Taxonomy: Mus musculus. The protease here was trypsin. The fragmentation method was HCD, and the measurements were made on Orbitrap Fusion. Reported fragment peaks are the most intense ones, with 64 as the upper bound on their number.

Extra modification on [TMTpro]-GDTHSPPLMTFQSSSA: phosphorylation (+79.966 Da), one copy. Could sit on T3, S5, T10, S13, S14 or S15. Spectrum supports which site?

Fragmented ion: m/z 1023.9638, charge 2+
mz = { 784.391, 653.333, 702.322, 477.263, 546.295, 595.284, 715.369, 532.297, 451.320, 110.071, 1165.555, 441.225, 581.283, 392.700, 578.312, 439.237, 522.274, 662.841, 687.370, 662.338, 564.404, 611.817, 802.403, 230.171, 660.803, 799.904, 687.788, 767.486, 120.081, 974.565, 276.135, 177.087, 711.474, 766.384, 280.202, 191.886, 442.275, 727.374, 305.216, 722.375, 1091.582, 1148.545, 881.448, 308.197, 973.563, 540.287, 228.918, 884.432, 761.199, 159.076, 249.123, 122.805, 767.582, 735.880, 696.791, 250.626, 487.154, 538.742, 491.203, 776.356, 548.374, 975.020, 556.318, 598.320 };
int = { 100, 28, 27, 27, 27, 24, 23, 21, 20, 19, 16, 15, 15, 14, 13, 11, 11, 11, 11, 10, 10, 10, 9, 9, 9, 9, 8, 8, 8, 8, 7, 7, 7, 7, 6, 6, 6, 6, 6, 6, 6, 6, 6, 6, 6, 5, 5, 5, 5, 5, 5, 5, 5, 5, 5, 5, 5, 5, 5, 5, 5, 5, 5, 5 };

The answer is S5, corresponding to [TMTpro]-GDTHS[Phospho]PPLMTFQSSSA. b3 at 578.312 and b4 at 715.369 can be explained by S5 but not by T3. Evidence: b8++ at 595.284, b9++ at 660.803 and y11 at 1165.555. Fits S5. Does not fit T10. Evidence: b8++ at 595.284, b9++ at 660.803 and y11 at 1165.555. Fits S5. Does not fit S13.

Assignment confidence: 99%
Ions assigned: 177.087 (y2 +SA); 1165.555 (y11); 477.263 (b2 +[TMTpro]-GD); 578.312 (b3 +T); 715.369 (b4 +H); 595.284 (b8++); 660.803 (b9++ +M); 159.076 (y2-H2O); 784.391 (b5-H3PO4); 881.448 (b6-H3PO4); 1091.582 (b8-H3PO4); 546.295 (b8-H3PO4++); 611.817 (b9-H3PO4++); 662.338 (b10-H3PO4++); 702.322 (b10-H2O++); 799.904 (b12-H3PO4++); 687.370 (a4); 249.123 (internal TF); 276.135 (internal FQ); 308.197 (internal PPL); 439.237 (internal PPLM); 540.287 (internal PPLMT); 110.071 (immonium H); 120.081 (immonium F); 305.216 (tag ion); 662.841 (b10-H3PO4++ 13C)